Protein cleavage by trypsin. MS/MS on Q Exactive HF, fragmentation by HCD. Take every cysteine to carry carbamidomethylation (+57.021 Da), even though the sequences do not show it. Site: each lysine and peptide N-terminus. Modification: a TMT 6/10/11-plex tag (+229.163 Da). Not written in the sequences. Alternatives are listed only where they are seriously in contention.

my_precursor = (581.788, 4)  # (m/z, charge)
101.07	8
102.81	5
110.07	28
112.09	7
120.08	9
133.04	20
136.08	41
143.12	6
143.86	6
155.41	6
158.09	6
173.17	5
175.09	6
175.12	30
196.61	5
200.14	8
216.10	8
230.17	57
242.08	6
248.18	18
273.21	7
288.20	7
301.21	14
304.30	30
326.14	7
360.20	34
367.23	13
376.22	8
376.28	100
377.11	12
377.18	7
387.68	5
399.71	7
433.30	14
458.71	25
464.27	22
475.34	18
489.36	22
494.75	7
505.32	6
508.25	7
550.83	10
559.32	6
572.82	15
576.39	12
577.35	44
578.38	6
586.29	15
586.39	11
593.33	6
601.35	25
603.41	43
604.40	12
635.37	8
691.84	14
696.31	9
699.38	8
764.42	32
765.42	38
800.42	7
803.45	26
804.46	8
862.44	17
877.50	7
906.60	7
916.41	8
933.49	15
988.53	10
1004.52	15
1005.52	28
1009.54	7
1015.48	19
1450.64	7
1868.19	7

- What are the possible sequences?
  {"HPECYVCTDCGINLK": "secure"}

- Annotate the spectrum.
  H immonium = 110.07; C(cam) immonium = 133.04; Y immonium = 136.08; whole tag = 230.17; b1 = 367.23; y1 = 376.28; CTD internal = 377.11; b4++ = 377.18; b5++ = 458.71; b2 = 464.27; y2 = 489.36; b6++ = 508.25; y3-NH3 = 586.39; b3 = 593.33; y3 = 603.41; b9++ = 696.31; b5 = 916.41; b6 = 1015.48
Likely co-fragmented peptide: AYIPEGQR (2+), giving y1 = 175.12; y3 = 360.20; b3 = 577.35; y5 = 586.29; y6 = 699.38; b5 = 803.45; y7 = 862.44; b7 = 988.53